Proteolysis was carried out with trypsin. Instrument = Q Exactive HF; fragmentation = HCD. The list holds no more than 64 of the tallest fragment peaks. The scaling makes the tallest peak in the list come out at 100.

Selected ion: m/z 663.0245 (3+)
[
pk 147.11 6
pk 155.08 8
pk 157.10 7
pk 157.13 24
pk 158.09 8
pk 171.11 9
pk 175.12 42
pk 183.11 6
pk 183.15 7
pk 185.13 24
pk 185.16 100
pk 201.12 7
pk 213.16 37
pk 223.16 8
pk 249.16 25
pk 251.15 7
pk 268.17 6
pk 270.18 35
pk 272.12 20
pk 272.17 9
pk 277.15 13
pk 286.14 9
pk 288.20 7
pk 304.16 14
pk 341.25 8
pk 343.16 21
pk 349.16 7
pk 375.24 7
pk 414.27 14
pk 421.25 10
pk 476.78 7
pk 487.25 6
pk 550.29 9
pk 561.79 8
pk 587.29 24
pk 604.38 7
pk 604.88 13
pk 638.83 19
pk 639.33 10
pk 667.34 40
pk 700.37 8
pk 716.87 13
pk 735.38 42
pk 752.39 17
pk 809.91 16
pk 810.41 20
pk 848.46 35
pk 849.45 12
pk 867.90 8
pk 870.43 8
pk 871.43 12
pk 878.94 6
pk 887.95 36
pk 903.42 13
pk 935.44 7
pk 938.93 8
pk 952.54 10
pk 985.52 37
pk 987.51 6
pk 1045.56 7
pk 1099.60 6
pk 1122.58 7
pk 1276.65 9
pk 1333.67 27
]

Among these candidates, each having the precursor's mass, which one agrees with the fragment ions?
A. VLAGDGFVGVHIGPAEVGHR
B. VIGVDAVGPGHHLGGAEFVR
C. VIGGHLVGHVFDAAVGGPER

B.

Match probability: 99%
Ion assignments:
ion	m/z
int. GP	155.08
int. GV	157.10
y1-NH3	158.09
int. IG	171.11
y1	175.12
a2	185.16
b2	213.16
int. HL-CO	223.16
int. HL	251.15
b3	270.18
int. GVD	272.12
int. VDA	286.14
int. GVDA	343.16
int. GPGH	349.16
y3	421.25
y4	550.29
y10++	561.79
y12++	638.83
y13++	667.34
y14++	716.87
y7	735.38
y15++	752.39
y16++	809.91
y16++ isotope	810.41
y8	848.46
y18-H2O++	878.94
y18++	887.95
y9	985.52
y10	1122.58
y12	1276.65
y13	1333.67